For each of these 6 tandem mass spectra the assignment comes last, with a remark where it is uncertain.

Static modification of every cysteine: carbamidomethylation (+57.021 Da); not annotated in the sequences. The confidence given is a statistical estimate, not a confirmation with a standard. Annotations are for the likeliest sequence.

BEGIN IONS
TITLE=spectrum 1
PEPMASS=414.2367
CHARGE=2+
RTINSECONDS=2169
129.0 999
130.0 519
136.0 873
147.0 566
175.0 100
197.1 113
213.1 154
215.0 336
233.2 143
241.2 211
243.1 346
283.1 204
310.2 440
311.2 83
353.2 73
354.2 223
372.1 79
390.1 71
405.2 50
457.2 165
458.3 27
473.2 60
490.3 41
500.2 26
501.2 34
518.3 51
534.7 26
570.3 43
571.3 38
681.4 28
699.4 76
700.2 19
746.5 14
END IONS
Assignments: 129.0 b2 | 136.0 Y immonium | 147.0 y1 | 310.2 y2 | 490.3 a5 | 500.2 b5-H2O | 501.2 b5-NH3 | 518.3 b5 | 699.4 y5 | 700.2 y5+i
Proposed sequence: GAYILYK - 0.45
Measured neutral mass: 826.459 Da

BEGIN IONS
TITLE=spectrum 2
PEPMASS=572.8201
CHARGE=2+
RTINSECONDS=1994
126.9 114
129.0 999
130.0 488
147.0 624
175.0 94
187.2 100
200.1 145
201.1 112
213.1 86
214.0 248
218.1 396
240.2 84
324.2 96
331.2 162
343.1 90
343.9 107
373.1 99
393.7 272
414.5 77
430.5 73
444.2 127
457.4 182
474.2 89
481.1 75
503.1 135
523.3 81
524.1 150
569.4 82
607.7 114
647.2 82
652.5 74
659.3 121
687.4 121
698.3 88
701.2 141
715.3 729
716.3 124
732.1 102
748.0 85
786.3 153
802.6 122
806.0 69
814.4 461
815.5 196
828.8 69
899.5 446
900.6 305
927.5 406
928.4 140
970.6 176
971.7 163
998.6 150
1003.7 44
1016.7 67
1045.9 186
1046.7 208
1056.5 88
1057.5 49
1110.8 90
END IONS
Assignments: 129.0 y1-H2O | 147.0 y1 | 213.1 b2-NH3 | 343.1 y3 | 569.4 b5-NH3 | 698.3 b6-NH3 or y6-NH3 | 715.3 y6 or b6 | 899.5 b8 | 900.6 b8+i | 998.6 b9 | 1016.7 y9
Proposed sequence: QTVTRESPVK - 0.65
Measured neutral mass: 1143.626 Da

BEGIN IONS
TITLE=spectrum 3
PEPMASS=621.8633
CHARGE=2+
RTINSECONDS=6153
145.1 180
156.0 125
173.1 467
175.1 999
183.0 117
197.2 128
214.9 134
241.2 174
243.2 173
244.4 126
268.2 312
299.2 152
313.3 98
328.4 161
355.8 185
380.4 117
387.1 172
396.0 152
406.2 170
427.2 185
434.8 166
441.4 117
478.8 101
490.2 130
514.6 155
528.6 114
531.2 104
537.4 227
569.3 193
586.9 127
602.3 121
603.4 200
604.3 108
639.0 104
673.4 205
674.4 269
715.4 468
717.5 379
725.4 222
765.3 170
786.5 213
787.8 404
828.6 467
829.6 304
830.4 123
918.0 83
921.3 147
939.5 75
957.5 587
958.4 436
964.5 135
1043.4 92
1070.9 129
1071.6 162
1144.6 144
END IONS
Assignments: 145.1 a2 | 173.1 b2 | 175.1 y1 | 268.2 b3-H2O | 531.2 y4 | 602.3 y5 | 715.4 y6 | 828.6 y7 | 829.6 y7+i | 939.5 y8-H2O | 957.5 y8 | 958.4 y8+i
Proposed sequence: TAIEILAWGLR - 0.98
Formula: C58H95N15O15 | Measured neutral mass: 1241.712 Da

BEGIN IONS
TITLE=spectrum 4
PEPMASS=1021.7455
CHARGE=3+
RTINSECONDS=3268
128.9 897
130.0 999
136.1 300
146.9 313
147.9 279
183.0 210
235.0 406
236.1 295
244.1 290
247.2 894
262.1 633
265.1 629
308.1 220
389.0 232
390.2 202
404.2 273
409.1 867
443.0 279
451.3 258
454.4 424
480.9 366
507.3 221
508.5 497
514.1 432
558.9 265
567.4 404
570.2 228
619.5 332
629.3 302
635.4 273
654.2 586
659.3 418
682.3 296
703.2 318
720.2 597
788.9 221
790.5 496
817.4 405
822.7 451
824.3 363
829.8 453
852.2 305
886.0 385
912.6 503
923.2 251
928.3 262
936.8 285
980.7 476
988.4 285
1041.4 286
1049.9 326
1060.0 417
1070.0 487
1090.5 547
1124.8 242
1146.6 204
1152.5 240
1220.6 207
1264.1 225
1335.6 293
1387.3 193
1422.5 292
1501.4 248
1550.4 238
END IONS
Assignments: no ion series assigned
Proposed sequence: unidentified
Measured neutral mass: 3062.215 Da

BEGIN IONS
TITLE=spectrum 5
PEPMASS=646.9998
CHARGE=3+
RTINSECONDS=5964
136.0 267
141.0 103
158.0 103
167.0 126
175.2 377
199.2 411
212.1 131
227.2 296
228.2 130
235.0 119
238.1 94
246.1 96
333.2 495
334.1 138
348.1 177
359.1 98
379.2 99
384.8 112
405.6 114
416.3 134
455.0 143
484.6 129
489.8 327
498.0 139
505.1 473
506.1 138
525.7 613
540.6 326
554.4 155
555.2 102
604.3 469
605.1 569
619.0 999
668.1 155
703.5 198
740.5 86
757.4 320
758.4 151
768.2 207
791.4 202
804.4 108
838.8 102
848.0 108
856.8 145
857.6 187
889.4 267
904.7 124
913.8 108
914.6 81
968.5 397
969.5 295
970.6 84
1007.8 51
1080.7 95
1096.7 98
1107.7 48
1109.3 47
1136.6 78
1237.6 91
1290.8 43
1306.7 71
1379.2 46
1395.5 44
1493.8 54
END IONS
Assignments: no ion series assigned
Proposed sequence: unidentified
Measured neutral mass: 1937.978 Da

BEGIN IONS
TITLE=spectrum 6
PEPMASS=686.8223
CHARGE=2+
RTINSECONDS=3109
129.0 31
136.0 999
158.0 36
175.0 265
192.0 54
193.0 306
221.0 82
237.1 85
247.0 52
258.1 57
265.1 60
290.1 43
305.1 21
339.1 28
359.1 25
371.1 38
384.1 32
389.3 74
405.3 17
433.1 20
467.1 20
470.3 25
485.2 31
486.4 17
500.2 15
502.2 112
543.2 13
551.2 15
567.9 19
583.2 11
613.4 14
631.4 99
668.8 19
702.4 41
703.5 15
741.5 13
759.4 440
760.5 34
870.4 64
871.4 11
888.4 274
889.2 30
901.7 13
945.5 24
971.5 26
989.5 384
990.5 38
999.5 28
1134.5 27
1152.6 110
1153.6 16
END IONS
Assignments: no ion series assigned
Proposed sequence: no peptide assigned
Measured neutral mass: 1371.630 Da

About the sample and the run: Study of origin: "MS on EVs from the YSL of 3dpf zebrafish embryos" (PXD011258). Taxonomy: Danio rerio. Embryos dissociated with collagenase I; exosomes isolated from supernatant by ultracentrifugation; GFP-trap enrichment; nanoLC C18 100 min gradient on Orbitrap Fusion, HCD with ion trap MS2. Digestion protease: trypsin. Spectra were acquired by HCD fragmentation; the instrument was LTQ Orbitrap. The fragment scans are low resolution (about ±0.5 m/z).